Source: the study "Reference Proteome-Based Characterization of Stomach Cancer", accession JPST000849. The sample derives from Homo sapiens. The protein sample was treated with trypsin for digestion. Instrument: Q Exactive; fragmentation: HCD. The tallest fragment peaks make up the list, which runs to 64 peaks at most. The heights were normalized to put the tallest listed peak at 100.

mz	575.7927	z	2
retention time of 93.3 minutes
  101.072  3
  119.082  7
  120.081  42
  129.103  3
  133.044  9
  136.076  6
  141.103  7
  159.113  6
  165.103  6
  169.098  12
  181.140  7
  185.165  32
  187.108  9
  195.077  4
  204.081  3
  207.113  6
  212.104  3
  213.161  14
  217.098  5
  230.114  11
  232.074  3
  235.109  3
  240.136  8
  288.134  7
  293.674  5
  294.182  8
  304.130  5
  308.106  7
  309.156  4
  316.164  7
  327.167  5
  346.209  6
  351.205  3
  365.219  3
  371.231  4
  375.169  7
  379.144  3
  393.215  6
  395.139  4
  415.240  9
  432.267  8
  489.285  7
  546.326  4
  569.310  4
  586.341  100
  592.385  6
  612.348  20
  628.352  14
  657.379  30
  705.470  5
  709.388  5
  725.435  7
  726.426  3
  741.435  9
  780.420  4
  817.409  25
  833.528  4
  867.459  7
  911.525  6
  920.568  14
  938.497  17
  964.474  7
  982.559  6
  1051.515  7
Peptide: VSFC(+57.02)APGPPGR(+6.02)
Estimated probability: 0.99
PTMs: carbamidomethylation on C4 and a heavy SILAC label on R11; Elemental formula: C44[13C]6H77N15O14S; Error: +1.0 ppm; Intensity explained: 53%; Bond coverage: 8 of 10; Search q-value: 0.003; Protein: Ribonucleoprotein PTB-binding 1 (RAVER1, Q8IY67); Position in protein: 294-304; Taxon: Homo sapiens; Observed mass: 1149.571 Da; Residues whose order the peaks leave open: P8-G10
Annotation:
120.081 → immonium F
133.044 → immonium C(cam)
159.113 → a2
169.098 → b2-H2O
181.140 → y1
187.108 → b2
204.081 → internal C(+57.02)A-CO
207.113 → internal SF-CO
217.098 → internal SF-H2O
232.074 → internal C(+57.02)A
235.109 → internal SF
293.674 → y6++
308.106 → internal FC(+57.02)
309.156 → internal GPPG
316.164 → b3-H2O
379.144 → internal FC(+57.02)A
395.139 → internal SFC(+57.02)
415.240 → y4-NH3
432.267 → y4
489.285 → y5
569.310 → y6-NH3
586.341 → y6
657.379 → y7
817.409 → y8
964.474 → y9
1051.515 → y10